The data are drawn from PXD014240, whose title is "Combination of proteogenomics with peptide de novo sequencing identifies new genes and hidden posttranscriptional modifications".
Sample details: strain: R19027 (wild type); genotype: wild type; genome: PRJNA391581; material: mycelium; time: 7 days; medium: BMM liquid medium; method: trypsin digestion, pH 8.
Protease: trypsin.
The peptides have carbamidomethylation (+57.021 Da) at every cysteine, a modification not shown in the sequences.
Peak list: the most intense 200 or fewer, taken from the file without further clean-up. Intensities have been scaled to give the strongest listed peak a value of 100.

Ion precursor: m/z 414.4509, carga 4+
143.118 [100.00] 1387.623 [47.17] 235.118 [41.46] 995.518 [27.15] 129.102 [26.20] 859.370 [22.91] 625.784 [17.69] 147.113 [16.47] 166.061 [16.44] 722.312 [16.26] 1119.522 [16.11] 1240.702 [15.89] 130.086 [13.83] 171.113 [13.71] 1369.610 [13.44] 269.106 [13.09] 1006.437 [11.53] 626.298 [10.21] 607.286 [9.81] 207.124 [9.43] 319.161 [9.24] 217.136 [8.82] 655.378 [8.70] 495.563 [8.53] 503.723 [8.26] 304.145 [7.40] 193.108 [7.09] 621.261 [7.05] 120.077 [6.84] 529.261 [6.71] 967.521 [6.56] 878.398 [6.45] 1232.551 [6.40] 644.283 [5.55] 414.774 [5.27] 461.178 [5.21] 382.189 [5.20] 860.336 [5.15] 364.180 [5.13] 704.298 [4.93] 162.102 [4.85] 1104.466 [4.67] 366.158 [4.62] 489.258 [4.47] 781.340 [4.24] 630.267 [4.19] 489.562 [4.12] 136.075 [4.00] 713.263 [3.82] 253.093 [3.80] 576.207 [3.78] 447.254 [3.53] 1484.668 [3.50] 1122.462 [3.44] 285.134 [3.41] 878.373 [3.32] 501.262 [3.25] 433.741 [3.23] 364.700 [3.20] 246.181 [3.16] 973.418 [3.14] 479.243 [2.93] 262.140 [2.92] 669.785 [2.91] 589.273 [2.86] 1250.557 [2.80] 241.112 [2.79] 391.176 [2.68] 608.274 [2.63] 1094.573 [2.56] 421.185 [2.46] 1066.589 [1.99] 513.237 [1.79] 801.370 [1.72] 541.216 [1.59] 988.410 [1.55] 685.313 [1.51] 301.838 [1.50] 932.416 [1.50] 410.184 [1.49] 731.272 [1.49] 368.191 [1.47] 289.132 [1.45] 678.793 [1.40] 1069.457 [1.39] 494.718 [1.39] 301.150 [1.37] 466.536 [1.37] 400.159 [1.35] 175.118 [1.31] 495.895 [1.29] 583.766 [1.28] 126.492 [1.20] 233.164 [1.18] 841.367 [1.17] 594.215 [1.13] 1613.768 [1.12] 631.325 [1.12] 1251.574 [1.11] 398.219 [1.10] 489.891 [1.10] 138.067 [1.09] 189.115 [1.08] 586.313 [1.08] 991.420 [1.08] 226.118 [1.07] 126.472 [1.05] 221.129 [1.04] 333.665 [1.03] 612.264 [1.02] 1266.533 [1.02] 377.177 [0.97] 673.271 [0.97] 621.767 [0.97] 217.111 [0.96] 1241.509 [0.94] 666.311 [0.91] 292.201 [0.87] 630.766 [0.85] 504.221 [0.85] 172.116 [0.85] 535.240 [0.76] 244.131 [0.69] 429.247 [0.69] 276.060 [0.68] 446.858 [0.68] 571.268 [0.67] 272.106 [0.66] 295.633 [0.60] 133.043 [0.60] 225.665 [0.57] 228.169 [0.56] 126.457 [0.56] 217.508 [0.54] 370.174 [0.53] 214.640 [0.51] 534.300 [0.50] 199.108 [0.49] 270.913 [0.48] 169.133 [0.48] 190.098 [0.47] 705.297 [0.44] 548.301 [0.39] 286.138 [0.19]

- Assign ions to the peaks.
  129.102 y1-H2O
130.086 y1-NH3
133.043 immonium C(cam)
143.118 a2
147.113 y1
171.113 b2
172.116 b2 M+1
207.124 int. PH-CO
235.118 int. PH
241.112 int. HM-CO
244.131 y2-H2O
253.093 int. HD
262.140 y2
269.106 int. HM
285.134 int. FH
286.138 int. FH M+1
289.132 int. CK
295.633 y5-NH3²⁺
301.150 y3-H2O
304.145 y5²⁺
319.161 y3
366.158 int. PHM
382.189 int. HML
398.219 int. LFH
400.159 int. FHD
421.185 y7-H2O²⁺
429.247 y4-H2O
447.254 y4
461.178 int. DCKG
479.243 int. LPHM
494.718 y8-H2O²⁺
495.563 y12³⁺
495.895 y12³⁺ M+1
503.723 y8²⁺
504.221 y8²⁺ M+1
529.261 int. HMLF
541.216 int. HDCK
589.273 y5-H2O
607.286 y5
625.784 y10²⁺
685.313 y11-H2O²⁺
704.298 y6-H2O
705.297 y6-H2O M+1
722.312 y6
841.367 y7-H2O
859.370 y7
1006.437 y8
1119.522 y9
1232.551 y10-H2O
1250.557 y10
1369.610 y11-H2O
1387.623 y11
1484.668 y12

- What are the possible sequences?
  #1 GLPHMLFHDCKGDK	99%

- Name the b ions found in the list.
  b2.

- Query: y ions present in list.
  y1, y2, y3, y4, y5, y6, y7, y8, y9, y10, y11 and y12.

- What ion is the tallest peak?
  It is a2 at m/z 143.118: the first 2 residues (GL), charge 1+, minus CO.